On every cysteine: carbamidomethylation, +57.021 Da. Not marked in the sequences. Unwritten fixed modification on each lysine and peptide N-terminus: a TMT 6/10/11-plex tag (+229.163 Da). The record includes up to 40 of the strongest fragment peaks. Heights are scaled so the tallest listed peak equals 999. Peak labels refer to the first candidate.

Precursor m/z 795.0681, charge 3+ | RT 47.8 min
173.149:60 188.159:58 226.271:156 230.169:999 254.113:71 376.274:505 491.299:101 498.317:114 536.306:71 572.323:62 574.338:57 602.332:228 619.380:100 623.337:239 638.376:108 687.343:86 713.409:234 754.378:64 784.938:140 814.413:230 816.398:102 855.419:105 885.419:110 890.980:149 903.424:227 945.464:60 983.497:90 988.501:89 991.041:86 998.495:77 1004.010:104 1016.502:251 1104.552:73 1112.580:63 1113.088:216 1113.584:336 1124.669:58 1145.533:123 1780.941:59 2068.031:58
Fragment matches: 376.274 y1+ +K | 536.306 y2+ +C | 623.337 y3+ +S | 754.378 y4+ +M | 855.419 y5+ +T | 983.497 y6+ +Q | 572.323 b3+ +NID | 687.343 b4+ +D | 816.398 b5+ +E | 903.424 b6+ +S | 1016.502 b7+ +L | 1113.584 b8+ +P | 885.419 b6-H2O+ | 998.495 b7-H2O+ | 230.169 tag ion
Match: NIDDESLPSSIQTMSCK (prob. 0.99)
Modified residues: only the fixed ones
Chemical formula: C93[13C]8H169N23[15N]2O36S2
Explained intensity: 54%
Protein match: Transformation/transcription domain-associated protein (TRRAP, Q9Y4A5)
Location: 405-421
Residues whose order the peaks leave open: N1-D3, S9-I11

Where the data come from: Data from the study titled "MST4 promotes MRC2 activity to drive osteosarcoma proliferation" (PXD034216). Biological source: Homo sapiens. Enzyme used for proteolysis: trypsin. The mass spectrometer used was Orbitrap Fusion, with HCD as the fragmentation method.